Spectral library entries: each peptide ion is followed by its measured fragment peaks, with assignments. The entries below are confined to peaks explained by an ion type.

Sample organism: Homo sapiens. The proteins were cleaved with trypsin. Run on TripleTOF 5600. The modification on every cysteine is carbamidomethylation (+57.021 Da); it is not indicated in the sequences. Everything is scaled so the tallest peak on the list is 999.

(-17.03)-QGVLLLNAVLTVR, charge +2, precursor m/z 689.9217
86.099/475 <immonium L/I>
101.072/144 <immonium Q>
175.116/109 <y1>
353.217/431 <a4>
375.236/288 <y3>
381.214/511 <b4>
471.296/109 <y4-NH3>
494.294/471 <b5>
587.382/225 <y5>
658.435/288 <y6>
772.474/694 <y7>
885.555/999 <y8>
998.641/513 <y9>
Probability correct: 0.99

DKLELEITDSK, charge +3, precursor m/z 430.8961
86.099/281 <immonium L/I>
129.102/133 <y1-H2O>
147.114/133 <y1>
216.132/90 <a2>
226.118/84 <b2-H2O>
234.144/389 <y2>
244.130/120 <b2>
282.155/108 <y5²⁺>
339.201/101 <b3-H2O>
349.176/97 <y3>
357.214/108 <b3>
450.220/999 <y4>
468.252/216 <b4-H2O>
485.257/99 <internal LELE>
486.247/268 <b4>
546.287/99 <y5-NH3>
563.301/344 <y5>
581.320/90 <b5-H2O>
582.319/111 <b5-NH3>
599.341/549 <b5>
674.330/293 <y6-H2O>
692.351/449 <y6>
710.371/198 <b6-H2O>
728.391/207 <b6>
841.455/96 <b7>
Probability correct: 0.99

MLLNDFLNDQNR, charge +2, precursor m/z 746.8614
86.094/527 <immonium L/I>
104.051/179 <immonium M>
120.078/221 <immonium F>
175.117/260 <y1>
217.138/851 <a2>
245.137/386 <b2>
343.164/401 <internal LND>
417.218/445 <y3>
445.205/303 <y7-NH3²⁺>
515.228/240 <y4-NH3>
629.263/342 <y5-NH3>
646.278/423 <y5>
742.357/239 <y6-NH3>
759.380/999 <y6>
906.440/262 <y7>
1021.478/465 <y8>
1118.502/199 <y9-NH3>
1135.534/324 <y9>
Probability correct: 0.99